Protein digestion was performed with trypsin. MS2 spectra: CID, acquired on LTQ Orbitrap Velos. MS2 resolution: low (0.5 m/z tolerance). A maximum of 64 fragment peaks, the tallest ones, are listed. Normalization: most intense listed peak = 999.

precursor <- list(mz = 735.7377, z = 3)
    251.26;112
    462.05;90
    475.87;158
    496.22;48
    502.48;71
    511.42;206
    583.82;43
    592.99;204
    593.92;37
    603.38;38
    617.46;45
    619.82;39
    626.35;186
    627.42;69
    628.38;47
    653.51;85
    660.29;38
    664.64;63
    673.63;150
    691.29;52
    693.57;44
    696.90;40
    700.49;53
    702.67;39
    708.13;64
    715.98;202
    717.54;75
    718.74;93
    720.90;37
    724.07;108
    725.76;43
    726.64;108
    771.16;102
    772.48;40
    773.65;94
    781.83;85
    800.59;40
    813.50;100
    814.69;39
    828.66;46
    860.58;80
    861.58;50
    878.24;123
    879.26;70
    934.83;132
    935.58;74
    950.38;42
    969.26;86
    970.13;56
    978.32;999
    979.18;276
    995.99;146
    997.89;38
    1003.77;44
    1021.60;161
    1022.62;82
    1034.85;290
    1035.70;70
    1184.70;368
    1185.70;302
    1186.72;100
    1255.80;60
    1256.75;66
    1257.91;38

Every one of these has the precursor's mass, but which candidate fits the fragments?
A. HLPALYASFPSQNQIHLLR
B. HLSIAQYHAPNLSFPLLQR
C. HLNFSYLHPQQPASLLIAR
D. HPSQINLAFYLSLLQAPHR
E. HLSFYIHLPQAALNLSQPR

Option: B; peptide: HLSIAQYHAPNLSFPLLQR. b and y ion matches: 8 for A, 19 for B, 3 for C, 4 for D and 6 for E.

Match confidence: near certain
What each peak is: [(978.32, "y(17)++"), (1184.70, "y(10)"), (1185.70, "y(10) isotope"), (1034.85, "y(18)++"), (511.42, "b(9)++ or y(4)-H2O"), (592.99, "y(10)++"), (626.35, "y(5)"), (1021.60, "b(9)"), (475.87, "b(8)++"), (673.63, "b(12)++"), (934.83, "y(16)++"), (878.24, "y(15)++"), (251.26, "b(2)"), (813.50, "b(7)"), (773.65, "y(6)"), (969.26, "y(17)-H2O++"), (1022.62, "b(9) isotope"), (860.58, "y(7)"), (502.48, "b(9)-H2O++"), (627.42, "y(5) isotope"), (1255.80, "y(11)"), (861.58, "y(7) isotope"), (696.90, "y(12)++"), (814.69, "b(7) isotope")]